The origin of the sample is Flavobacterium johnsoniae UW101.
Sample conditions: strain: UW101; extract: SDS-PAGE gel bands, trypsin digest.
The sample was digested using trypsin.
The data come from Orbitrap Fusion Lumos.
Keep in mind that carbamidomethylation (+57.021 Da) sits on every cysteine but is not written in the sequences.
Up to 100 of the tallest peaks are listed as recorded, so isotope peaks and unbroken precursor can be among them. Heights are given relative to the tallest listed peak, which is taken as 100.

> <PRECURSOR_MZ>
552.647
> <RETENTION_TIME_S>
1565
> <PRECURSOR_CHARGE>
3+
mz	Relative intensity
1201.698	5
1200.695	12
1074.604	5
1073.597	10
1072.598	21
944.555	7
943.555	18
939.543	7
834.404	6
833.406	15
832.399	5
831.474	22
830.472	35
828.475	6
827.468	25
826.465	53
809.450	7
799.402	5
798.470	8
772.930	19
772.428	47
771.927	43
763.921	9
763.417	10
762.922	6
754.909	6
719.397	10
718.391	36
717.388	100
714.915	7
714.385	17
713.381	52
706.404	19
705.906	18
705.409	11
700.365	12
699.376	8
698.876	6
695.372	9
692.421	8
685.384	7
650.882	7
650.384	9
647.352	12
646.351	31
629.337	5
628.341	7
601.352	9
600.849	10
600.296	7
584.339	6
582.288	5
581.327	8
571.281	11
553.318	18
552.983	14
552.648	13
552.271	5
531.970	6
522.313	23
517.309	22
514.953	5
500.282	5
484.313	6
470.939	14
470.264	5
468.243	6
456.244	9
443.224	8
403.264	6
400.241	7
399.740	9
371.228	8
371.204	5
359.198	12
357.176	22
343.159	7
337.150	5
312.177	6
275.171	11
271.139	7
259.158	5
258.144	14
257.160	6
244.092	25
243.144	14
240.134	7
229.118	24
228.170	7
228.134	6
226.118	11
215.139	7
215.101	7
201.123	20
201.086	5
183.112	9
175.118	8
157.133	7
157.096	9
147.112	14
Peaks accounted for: 147.112 -> y1 +K, 275.171 -> y2 +Q, 403.264 -> y3 +K, 517.309 -> y4 +N, 259.158 -> y4++, 646.351 -> y5 +E, 717.388 -> y6 +A, 359.198 -> y6++, 830.472 -> y7 +I, 943.555 -> y8 +I, 1072.598 -> y9 +E, 1200.695 -> y10 +K, 600.849 -> y10++, 650.384 -> y11++ +V, 771.927 -> y13++ +DQ, 514.953 -> y13+++, 229.118 -> b2 +ID, 357.176 -> b3 +Q, 456.244 -> b4 +V, 584.339 -> b5 +K, 713.381 -> b6 +E, 826.465 -> b7 +I, 939.543 -> b8 +I, 257.160 -> y2-H2O, 258.144 -> y2-NH3, 500.282 -> y4-NH3, 628.341 -> y5-H2O, 699.376 -> y6-H2O, 700.365 -> y6-NH3, 705.409 -> y12-H2O++, 705.906 -> y12-NH3++, 762.922 -> y13-H2O++, 763.417 -> y13-NH3++, 695.372 -> b6-H2O, 201.123 -> a2, 685.384 -> a6, 798.470 -> a7, 552.648 -> p+++, 201.086 -> internal AE, 228.134 -> internal QV, 228.170 -> internal VK, 243.144 -> internal NK, 244.092 -> internal DQ, 343.159 -> internal DQV, 371.204 -> internal NKQ, 371.228 -> internal KEI, 443.224 -> internal AENK, 484.313 -> internal KEII, 552.983 -> p+++ M+1, 553.318 -> p+++ M+2, 601.352 -> y10++ M+1, 647.352 -> y5 M+1, 650.882 -> y11++ M+1, 706.404 -> y12-NH3++ M+1, 714.385 -> b6 M+1, 718.391 -> y6 M+1, 719.397 -> y6 M+2, 763.921 -> y13-NH3++ M+1, 772.428 -> y13++ M+1, 772.930 -> y13++ M+2, 827.468 -> b7 M+1, 828.475 -> b7 M+2, 831.474 -> y7 M+1, 944.555 -> y8 M+1, 1073.597 -> y9 M+1, 1074.604 -> y9 M+2, 1201.698 -> y10 M+1
What it could be:
1. IDQVKEIIAENKQK	99%
Chemical formula: C72H126N20O24
Theoretical neutral mass: 1654.9254 Da
Share of listed intensity explained: 81%
Source protein: PSP1 domain protein (Fjoh_0891, A5FLK0)
Residues: 315-328
Organism: Flavobacterium johnsoniae
Precursor neutral mass: 1654.919 Da